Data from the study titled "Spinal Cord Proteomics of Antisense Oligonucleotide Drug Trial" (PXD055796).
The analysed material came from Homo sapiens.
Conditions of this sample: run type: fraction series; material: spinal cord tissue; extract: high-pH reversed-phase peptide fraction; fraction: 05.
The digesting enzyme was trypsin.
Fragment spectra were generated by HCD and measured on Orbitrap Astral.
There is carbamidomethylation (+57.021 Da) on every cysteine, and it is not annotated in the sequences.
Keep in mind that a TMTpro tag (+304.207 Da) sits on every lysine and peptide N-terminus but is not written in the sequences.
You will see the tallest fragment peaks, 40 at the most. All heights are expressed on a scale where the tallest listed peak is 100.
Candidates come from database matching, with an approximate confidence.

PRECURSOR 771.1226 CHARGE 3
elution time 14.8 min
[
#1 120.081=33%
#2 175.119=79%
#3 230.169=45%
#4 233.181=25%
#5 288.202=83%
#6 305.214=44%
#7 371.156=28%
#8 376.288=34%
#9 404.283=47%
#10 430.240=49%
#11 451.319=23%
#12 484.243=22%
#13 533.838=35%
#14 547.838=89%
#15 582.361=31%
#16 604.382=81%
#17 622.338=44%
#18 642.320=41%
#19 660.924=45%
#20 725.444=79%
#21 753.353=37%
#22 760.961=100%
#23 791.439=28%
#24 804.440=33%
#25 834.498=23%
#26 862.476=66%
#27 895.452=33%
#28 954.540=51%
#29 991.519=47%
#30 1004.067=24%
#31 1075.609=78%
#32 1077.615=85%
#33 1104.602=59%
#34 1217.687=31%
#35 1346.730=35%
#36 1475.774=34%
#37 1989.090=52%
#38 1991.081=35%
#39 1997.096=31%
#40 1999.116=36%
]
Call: VKEEIIEAFVQELR
P(correct): 99%
Modifications: only the fixed ones
Molecular formula: C93[13C]14H177N21[15N]4O30
Error: +0.7 ppm
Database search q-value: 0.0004
Protein match: Vasodilator-stimulated phosphoprotein (VASP, P50552)
Precursor neutral mass: 2310.346 Da
Residues whose order the peaks leave open: V10-E12
Fragment assignments:
immonium F 120.081
y1 175.119
y2 288.202
cleaved tag 305.214
a1 376.288
b1 404.283
b4^2 547.838
b5^2 604.382
b6^2 660.924
b7^2 725.444
b8^2 760.961
y6 791.439
b9^2 834.498
y7 862.476
y13^2 954.540
y8 991.519
b12-17^2 1004.067
y9 1104.602
y10 1217.687
y11 1346.730
y12 1475.774